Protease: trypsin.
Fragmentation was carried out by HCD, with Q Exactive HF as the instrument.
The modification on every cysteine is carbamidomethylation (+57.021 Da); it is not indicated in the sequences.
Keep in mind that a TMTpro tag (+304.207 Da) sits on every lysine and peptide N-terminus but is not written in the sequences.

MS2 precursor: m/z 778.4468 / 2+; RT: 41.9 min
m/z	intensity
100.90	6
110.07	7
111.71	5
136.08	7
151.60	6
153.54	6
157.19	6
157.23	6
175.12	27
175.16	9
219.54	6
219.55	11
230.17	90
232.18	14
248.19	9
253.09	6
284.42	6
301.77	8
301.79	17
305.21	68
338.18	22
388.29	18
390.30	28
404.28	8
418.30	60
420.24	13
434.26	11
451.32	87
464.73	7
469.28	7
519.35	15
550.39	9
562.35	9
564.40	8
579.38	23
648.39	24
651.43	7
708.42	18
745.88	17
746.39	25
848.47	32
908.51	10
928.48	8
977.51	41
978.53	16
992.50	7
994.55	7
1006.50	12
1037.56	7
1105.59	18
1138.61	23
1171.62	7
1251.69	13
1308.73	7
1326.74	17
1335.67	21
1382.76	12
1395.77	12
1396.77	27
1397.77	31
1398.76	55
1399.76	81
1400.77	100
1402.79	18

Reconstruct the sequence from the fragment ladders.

From precursor m/z 778.4468 and charge 2+, the neutral mass comes to 1554.879 Da.

y series, read from the C-terminus, beginning at water plus a proton (19.018):
y1 451.32: +432.30 = K(+304.21)
y2 579.38: +128.06 = Q
y3 708.42: +129.04 = E
y5 908.51: +200.09 = a gap, perhaps A + E
From the last y ion to the intact peptide (MH+): 647.38 = an unresolved gap

The b ladder begins at 1.007 (a proton) and is read from the N-terminus:
b1 418.30: +417.29 = L/I with the terminal +304.21
b2 519.35: +101.05 = T
b3 648.39: +129.04 = E
b5 848.47: +200.08 = a gap, perhaps A + E
b6 977.51: +129.04 = E
The gap from the last b ion to the whole peptide (MH+, less water) is 560.37, which corresponds to a gap, perhaps K(+304.21) + Q

These steps get as far as LTE{200.08}EQK, leaving the gaps open. Read L as L or I.

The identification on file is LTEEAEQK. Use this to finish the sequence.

EA weighs 200.080, for the gap of 200.08.
Its calculated mass is 1554.875 Da, and the precursor gives 1554.879.

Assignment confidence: 99%
Peak annotations:
intact tag	305.21
a1	390.30
b1	418.30
y1	451.32
b2	519.35
y2-NH3	562.35
y2	579.38
b3	648.39
y3	708.42
b5	848.47
y5	908.51
b6	977.51